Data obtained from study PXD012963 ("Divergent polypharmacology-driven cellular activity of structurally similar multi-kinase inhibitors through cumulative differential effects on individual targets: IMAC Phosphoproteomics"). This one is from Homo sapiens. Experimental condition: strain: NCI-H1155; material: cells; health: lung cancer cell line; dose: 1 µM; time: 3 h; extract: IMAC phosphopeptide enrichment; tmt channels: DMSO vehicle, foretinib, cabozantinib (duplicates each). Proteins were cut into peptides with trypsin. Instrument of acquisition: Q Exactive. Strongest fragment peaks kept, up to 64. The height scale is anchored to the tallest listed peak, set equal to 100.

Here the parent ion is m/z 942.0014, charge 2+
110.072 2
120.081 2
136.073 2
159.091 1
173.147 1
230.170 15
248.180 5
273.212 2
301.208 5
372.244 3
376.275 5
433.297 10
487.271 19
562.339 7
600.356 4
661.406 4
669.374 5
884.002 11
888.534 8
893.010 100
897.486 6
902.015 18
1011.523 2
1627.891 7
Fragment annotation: y1 376.275, y2 433.297, y3 562.339, y4 661.406, y6 888.534, b1 301.208, b2 372.244, b3 487.271, b4 600.356, b5-98 669.374, b7-98 897.486, b8-98 1011.523, a1 273.212, precursor-98^2 893.010, tag ion 230.170
Interpretation: [+229.1629]-AADIS[+79.9663]LDNLVEGK[+229.1629] (0.99)
Mods: a TMT 6/10/11-plex tag on the N-terminus, phosphorylation on S5 and a TMT 6/10/11-plex tag on K13
Molecular formula: C73[13C]8H138N17[15N]2O29P
Monoisotopic mass: 1881.9855 Da
Matched intensity: 80%
Backbone bonds with an ion: 9 of 12
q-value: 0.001
From protein: TP53-binding protein 1 (TP53BP1, Q12888)
Species: Homo sapiens